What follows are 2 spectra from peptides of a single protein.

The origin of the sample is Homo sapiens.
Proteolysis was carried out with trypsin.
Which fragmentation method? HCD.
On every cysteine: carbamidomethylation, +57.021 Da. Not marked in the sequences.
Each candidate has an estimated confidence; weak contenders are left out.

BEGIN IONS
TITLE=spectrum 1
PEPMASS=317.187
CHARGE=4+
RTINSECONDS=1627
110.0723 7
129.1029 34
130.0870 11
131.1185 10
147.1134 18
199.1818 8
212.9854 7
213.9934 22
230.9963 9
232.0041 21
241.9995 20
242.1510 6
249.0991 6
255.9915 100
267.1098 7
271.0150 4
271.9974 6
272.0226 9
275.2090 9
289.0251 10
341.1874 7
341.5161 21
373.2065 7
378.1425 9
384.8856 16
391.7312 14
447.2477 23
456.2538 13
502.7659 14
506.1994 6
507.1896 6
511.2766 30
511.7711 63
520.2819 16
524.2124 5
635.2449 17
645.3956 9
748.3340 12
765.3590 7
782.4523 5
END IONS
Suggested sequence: ILQEHEQIKK
Probability correct: 99%
Peak labels: 110.0723 -> imm H, 129.1029 -> y1-H2O, 130.0870 -> y1-NH3, 147.1134 -> y1, 199.1818 -> a2, 275.2090 -> y2, 384.8856 -> y9 3+, 391.7312 -> y6 2+, 447.2477 -> y7-H2O 2+, 456.2538 -> y7 2+, 511.2766 -> y8-H2O 2+, 511.7711 -> y8-NH3 2+, 520.2819 -> y8 2+, 524.2124 -> int QEHE, 645.3956 -> y5, 782.4523 -> y6

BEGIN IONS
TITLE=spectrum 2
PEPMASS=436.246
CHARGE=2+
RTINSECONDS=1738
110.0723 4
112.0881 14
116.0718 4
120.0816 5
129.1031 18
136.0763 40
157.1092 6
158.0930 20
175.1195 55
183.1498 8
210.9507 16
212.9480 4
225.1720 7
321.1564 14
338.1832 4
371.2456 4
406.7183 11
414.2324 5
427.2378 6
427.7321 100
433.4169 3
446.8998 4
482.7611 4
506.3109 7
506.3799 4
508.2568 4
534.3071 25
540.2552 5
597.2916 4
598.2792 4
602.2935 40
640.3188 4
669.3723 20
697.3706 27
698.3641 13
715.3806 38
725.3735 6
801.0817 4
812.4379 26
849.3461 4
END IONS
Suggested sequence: RITYYR
Probability correct: 98%
Peak labels: 112.0881 -> imm R-NH3, 136.0763 -> imm Y, 157.1092 -> y1-H2O, 158.0930 -> y1-NH3, 175.1195 -> y1, 321.1564 -> y2-NH3, 338.1832 -> y2, 371.2456 -> b3, 427.2378 -> precursor-H2O 2+, 427.7321 -> precursor-NH3 2+, 506.3109 -> a4, 534.3071 -> b4, 602.2935 -> y4, 669.3723 -> a5, 697.3706 -> b5, 715.3806 -> y5

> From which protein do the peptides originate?
Eukaryotic translation initiation factor 3 subunit A (EIF3A, Q14152).

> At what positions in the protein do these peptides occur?
ILQEHEQIKK (624-633), RITYYR (803-808).

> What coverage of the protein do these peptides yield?
16 of the 1382 residues, or 1%.